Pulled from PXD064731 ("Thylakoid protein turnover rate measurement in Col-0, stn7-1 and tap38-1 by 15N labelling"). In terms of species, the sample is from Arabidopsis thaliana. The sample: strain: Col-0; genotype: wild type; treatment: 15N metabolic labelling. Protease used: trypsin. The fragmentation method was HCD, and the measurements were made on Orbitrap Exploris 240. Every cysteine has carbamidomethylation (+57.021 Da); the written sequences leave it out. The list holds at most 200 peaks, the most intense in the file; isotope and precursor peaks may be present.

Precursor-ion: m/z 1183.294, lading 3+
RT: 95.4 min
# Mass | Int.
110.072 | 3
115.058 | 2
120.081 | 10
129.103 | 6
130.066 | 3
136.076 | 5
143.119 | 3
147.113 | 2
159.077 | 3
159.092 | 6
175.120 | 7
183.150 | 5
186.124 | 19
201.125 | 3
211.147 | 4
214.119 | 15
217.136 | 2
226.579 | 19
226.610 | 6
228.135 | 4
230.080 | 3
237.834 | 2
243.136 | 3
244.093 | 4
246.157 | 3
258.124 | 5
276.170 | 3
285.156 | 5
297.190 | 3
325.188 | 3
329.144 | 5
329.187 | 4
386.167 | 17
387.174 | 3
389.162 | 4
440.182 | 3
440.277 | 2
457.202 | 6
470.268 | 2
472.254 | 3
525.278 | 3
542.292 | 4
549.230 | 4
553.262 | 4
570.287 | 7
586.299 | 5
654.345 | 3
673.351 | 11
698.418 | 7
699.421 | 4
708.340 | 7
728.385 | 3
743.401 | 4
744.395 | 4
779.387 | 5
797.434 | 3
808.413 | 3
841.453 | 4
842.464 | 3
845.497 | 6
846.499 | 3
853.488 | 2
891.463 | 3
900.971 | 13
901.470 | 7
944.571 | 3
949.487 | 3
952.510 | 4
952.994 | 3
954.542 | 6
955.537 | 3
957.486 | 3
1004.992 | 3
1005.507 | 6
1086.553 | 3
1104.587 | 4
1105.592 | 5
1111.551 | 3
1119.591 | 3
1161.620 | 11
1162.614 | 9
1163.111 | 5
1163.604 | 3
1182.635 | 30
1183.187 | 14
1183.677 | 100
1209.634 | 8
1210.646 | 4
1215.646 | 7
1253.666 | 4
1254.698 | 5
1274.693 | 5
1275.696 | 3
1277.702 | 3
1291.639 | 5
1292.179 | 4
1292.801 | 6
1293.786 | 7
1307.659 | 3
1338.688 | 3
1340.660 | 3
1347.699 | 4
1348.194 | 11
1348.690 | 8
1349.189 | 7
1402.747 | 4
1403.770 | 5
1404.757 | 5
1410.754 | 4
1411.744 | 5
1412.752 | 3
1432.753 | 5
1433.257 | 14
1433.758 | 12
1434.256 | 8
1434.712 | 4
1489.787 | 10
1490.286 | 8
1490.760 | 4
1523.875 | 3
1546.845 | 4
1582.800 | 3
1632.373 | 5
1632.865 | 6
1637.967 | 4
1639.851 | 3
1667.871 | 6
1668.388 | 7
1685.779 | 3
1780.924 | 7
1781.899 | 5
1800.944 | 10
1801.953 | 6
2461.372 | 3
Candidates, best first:
  NVAGDIIGIIQESSEIKPTPFQ(+0.98)PYTEVFGIQR - 0.90
Modified residues: deamidation on Q22; Matched intensity: 29%; Cleavages seen: 14 of 31; Precursor neutral mass: 3546.860 Da; Residues the ladder does not order: N1-V2, G4-D5, G8-I9, Q11-S13, S14-I16, P18-T19, P20-F21, P23-Q31
Ions assigned:
F immonium: 120.08
Y immonium: 136.08
y1+: 175.12
a2+: 186.12
b2+: 214.12
internal VAG: 228.14
internal AGD: 244.09
b3+: 285.16
b5-NH3+: 440.18
b5+: 457.20
a6+: 542.29
b6-NH3+: 553.26
b6+: 570.29
b9+: 853.49
b21++: 1105.59
y19++: 1119.59
b22-NH3++: 1161.62
y10+: 1209.63
y10+ isotope: 1210.65
y22++: 1291.64
y11+: 1338.69
y23++: 1348.19
y23++ isotope: 1348.69
y23++ 2nd isotope: 1349.19
y25++: 1433.26
y25++ isotope: 1433.76
y25++ 2nd isotope: 1434.26
y26++: 1489.79
y26++ isotope: 1490.29
y13+: 1582.80
y29++: 1632.37
y29++ isotope: 1632.87
b16+: 1639.85
y30++: 1667.87
y15+: 1780.92